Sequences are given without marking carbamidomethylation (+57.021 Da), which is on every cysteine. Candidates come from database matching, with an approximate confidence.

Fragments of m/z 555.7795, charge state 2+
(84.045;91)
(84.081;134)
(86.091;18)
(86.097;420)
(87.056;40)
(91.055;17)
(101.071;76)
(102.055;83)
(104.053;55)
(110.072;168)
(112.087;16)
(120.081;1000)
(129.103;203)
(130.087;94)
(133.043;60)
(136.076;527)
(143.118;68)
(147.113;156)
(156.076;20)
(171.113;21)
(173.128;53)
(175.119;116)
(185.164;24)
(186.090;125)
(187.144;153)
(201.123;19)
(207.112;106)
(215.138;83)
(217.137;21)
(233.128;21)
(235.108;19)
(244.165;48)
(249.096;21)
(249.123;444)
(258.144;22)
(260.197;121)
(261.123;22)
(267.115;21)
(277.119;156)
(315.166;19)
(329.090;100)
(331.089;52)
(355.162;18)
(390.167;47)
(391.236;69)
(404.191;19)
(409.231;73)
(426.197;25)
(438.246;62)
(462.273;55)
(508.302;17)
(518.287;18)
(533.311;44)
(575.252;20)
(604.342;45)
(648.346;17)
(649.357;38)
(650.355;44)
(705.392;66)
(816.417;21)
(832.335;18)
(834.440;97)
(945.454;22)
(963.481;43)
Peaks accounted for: [(84.045, "Imm-E-18"), (84.081, "Imm-K-17"), (86.097, "Imm-L/I"), (102.055, "Imm-E"), (104.053, "Imm-M"), (120.081, "Imm-F"), (129.103, "y1-18"), (130.087, "y1-17"), (147.113, "y1"), (249.123, "a2"), (260.197, "y2"), (277.119, "b2"), (315.166, "int. TAAA"), (391.236, "y3"), (462.273, "y4"), (533.311, "y5"), (604.342, "y6"), (705.392, "y7"), (816.417, "y8-18"), (834.440, "y8"), (963.481, "y9")]
Putative peptide: FEETAAAMIK
ID confidence: confident, 99%
Runners-up: -
PTMs: none; Formula: C49H79N11O16S; Calculated mass: 1109.5427 Da; Mass error: +1.6 ppm; Intensity explained: 58%; Cleavages seen: 9 of 9; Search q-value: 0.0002; Protein: Fibrinogen C-terminal domain-containing protein (DPMN_186126, A0A9D4DLQ6); Organism: Dreissena polymorpha

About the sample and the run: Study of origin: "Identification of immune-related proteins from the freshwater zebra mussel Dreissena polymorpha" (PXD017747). The sample derives from Dreissena polymorpha. The digestion used trypsin. Mass spectrometer used: Q Exactive HF.